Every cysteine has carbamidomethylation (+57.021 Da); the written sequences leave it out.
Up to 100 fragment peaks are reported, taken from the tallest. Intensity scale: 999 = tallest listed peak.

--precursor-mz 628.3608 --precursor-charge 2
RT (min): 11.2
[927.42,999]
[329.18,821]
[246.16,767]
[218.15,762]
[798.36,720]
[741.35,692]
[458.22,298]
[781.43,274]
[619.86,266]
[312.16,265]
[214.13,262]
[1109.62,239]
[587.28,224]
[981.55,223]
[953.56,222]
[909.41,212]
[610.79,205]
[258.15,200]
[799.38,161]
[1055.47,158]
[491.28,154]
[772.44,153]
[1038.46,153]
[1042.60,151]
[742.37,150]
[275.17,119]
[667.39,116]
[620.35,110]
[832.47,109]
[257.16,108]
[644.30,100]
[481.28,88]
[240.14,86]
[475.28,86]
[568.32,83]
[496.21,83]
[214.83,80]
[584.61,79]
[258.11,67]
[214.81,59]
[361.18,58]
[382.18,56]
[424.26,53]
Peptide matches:
#1 GRPIGSVNK[Lactyl]QK (high)
Modified residues: lactylation on K9
Formula: C53H94N18O17
Calculated monoisotopic mass: 1254.7044 Da
Share of listed intensity explained: 25%
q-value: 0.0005
Neutral mass: 1254.707 Da
Residues the ladder does not order: G1-R2, P3-I4
Fragment matches: 214.13 [b2] | 257.16 [y2-H2O] | 258.15 [y2-NH3] | 275.17 [y2] | 424.26 [b4] | 475.28 [y3] | 481.28 [b5] | 491.28 [b9^2] | 568.32 [b6] | 619.86 [p-NH3^2] | 667.39 [b7] | 781.43 [b8] | 832.47 [y7] | 981.55 [b9] | 1042.60 [y9] | 1109.62 [b10]

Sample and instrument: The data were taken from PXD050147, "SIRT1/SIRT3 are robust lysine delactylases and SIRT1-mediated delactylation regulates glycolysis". Species sampled: Homo sapiens. Sample conditions: strain: HepG2; material: cells; health: hepatoblastoma; genotype: wild type; extract: lysine lactylation peptide enrichment (pan anti-Kla). Peptides were generated by digestion with trypsin. The instrument in this experiment was Q Exactive HF; ions were fragmented by HCD.